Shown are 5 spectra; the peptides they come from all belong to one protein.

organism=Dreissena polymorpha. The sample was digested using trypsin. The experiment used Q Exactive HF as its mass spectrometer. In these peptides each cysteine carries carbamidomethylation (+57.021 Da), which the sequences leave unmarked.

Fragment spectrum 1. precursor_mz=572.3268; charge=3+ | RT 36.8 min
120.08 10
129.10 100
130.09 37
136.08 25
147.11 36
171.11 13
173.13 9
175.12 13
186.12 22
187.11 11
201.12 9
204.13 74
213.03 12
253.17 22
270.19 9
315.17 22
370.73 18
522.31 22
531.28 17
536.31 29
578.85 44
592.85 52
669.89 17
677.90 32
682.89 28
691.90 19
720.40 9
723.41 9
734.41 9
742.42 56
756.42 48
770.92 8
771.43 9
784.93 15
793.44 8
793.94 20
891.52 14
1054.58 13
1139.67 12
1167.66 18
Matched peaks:
| m/z | ion |
|---|---|
| 147.11 | y1 |
| 204.13 | y2 |
| 531.28 | y5 |
| 270.19 | b2 |
| 370.73 | b6++ |
| 536.31 | b9++ |
| 592.85 | b10++ |
| 691.90 | b12++ |
| 756.42 | b13++ |
| 784.93 | b14++ |
| 129.10 | y1-H2O |
| 130.09 | y1-NH3 |
| 186.12 | y2-H2O |
| 187.11 | y2-NH3 |
| 315.17 | y3-H2O |
| 253.17 | b2-NH3 |
| 891.52 | b8-NH3 |
| 1054.58 | b9-NH3 |
| 1167.66 | b10-NH3 |
| 682.89 | b12-H2O++ |
| 173.13 | int. LS-CO |
| 201.12 | int. LS |
| 136.08 | imm(Y) |
Top candidate: LRLSNRPAYLPTEGK
Confidence in the match: firm, 99%

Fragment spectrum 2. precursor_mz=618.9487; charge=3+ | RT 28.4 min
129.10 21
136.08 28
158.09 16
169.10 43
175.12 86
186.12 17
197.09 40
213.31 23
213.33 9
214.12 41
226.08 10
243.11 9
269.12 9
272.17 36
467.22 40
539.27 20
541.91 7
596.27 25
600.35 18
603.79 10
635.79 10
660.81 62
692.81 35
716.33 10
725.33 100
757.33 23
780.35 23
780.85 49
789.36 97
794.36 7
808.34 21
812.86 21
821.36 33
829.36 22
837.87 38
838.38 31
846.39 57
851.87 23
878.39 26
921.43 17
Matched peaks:
| m/z | ion |
|---|---|
| 175.12 | y1 |
| 467.22 | y3 |
| 596.27 | y4 |
| 635.79 | y9++ |
| 692.81 | y10++ |
| 757.33 | y11++ |
| 821.36 | y12++ |
| 878.39 | y13++ |
| 214.12 | b2 |
| 158.09 | y1-NH3 |
| 808.34 | y6-CH4SO |
| 921.43 | y7-CH4SO |
| 603.79 | y9-CH4SO++ |
| 660.81 | y10-CH4SO++ |
| 789.36 | y12-CH4SO++ |
| 812.86 | y12-NH3++ |
| 846.39 | y13-CH4SO++ |
| 197.09 | b2-NH3 |
| 186.12 | a2 |
| 136.08 | imm(Y) |
Top candidate: VNQENERLM(+15.99)EEYER
Confidence in the match: firm, 99%

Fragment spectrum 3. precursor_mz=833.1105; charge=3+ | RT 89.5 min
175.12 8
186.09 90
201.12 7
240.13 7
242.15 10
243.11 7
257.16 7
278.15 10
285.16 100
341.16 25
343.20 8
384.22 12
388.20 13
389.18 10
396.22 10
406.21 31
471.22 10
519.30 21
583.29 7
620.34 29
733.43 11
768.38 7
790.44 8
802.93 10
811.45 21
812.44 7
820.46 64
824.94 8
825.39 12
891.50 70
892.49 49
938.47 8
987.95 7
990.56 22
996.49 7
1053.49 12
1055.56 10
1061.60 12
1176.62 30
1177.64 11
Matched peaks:
| m/z | ion |
|---|---|
| 278.15 | y2 |
| 406.21 | y3 |
| 519.30 | y4 |
| 620.34 | y5 |
| 733.43 | y6 |
| 820.46 | y7 |
| 891.50 | y8 |
| 990.56 | y9 |
| 1061.60 | y10 |
| 1176.62 | y11 |
| 186.09 | b2 |
| 285.16 | b3 |
| 384.22 | b4 |
| 388.20 | y3-H2O |
| 389.18 | y3-NH3 |
| 257.16 | a3 |
| 201.12 | int. SI |
| 242.15 | int. QL |
| 243.11 | int. NQ |
| 341.16 | int. GPW |
| 343.20 | int. TIQ |
| 471.22 | int. NQLD |
Top candidate: ANVVGPWIENQLDAVASITIQMK
Confidence in the match: firm, 99%

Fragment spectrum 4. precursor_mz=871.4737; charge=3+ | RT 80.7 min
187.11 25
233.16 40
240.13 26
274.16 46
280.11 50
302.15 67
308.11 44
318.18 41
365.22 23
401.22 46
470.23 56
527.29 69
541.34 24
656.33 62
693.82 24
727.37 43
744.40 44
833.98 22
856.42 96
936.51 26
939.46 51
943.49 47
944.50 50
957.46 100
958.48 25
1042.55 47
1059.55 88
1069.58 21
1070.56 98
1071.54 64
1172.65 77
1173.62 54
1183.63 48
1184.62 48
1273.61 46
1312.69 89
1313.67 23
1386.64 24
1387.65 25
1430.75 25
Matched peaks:
| m/z | ion |
|---|---|
| 365.22 | y3 |
| 744.40 | y6 |
| 944.50 | y8 |
| 1059.55 | y9 |
| 1172.65 | y10 |
| 527.29 | b5 |
| 656.33 | b6 |
| 727.37 | b7 |
| 856.42 | b8 |
| 957.46 | b9 |
| 1070.56 | b10 |
| 1183.63 | b11 |
| 1312.69 | b12 |
| 1184.62 | y21-NH3++ |
| 939.46 | b9-H2O |
| 470.23 | b9-H2O++ |
Top candidate: RAALDEAETILEKIDSLHLEFAK
Confidence in the match: firm, 99%

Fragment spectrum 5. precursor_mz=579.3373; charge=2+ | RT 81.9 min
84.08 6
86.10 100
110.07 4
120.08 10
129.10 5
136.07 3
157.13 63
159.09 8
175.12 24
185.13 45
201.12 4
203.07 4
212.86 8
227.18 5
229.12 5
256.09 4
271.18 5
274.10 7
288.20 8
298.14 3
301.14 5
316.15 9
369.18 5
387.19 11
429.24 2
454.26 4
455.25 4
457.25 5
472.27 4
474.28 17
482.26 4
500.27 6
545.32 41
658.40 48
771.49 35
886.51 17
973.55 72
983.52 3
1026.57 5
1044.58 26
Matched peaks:
| m/z | ion |
|---|---|
| 175.12 | y1 |
| 288.20 | y2 |
| 474.28 | y3 |
| 545.32 | y4 |
| 658.40 | y5 |
| 771.49 | y6 |
| 886.51 | y7 |
| 973.55 | y8 |
| 1044.58 | y9 |
| 185.13 | b2 |
| 387.19 | b4 |
| 500.27 | b5 |
| 271.18 | y2-NH3 |
| 457.25 | y3-NH3 |
| 1026.57 | y9-H2O |
| 369.18 | b4-H2O |
| 482.26 | b5-H2O |
| 157.13 | a2 |
| 472.27 | a5 |
| 201.12 | int. DL-CO |
| 203.07 | int. SD |
| 227.18 | int. LL |
| 229.12 | int. DL |
| 256.09 | int. ASD-H2O |
| 274.10 | int. ASD |
| 298.14 | int. SDL-H2O |
| 316.15 | int. SDL |
| 429.24 | int. SDLL |
| 86.10 | imm(L/I) |
| 159.09 | imm(W) |
Top candidate: LASDLLAWIR
Confidence in the match: firm, 99%

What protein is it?
F-actin cross-linking protein (DPMN_090261, A0A9D4KXE1).

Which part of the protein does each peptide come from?
VNQENERLMEEYER (267-280), LASDLLAWIR (281-290), LRLSNRPAYLPTEGK (344-358), RAALDEAETILEKIDSLHLEFAK (493-515), ANVVGPWIENQLDAVASITIQMK (637-659).

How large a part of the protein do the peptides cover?
Sequence coverage: 85/927 residues, 9%.